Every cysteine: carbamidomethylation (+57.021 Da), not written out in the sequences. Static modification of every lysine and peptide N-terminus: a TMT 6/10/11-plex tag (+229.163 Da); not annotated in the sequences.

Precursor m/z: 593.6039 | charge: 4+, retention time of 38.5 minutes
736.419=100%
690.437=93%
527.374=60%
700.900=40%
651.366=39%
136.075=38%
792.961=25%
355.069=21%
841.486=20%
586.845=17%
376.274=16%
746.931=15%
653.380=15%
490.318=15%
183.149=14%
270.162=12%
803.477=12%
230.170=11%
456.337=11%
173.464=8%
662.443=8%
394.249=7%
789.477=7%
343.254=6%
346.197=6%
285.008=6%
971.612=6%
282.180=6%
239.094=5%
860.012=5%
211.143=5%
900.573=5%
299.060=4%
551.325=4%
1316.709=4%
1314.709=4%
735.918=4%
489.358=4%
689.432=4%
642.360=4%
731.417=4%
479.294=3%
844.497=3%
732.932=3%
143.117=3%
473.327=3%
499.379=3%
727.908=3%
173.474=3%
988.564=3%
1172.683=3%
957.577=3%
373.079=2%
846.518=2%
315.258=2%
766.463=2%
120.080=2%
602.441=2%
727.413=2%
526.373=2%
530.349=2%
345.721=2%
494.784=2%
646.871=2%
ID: unassigned
Neutral mass: 2370.386 Da

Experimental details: Taxonomy: Thermochaetoides thermophila. Experimental condition: strain: CGMCC 3.17990; material: mycelium; medium: CCM medium; time: 3 days growth; temperature: 30, 50 and 55 °C mixed in one TMT set; fraction: 18. Protease for the digest: trypsin. Recorded with HCD fragmentation (instrument: Q Exactive Plus).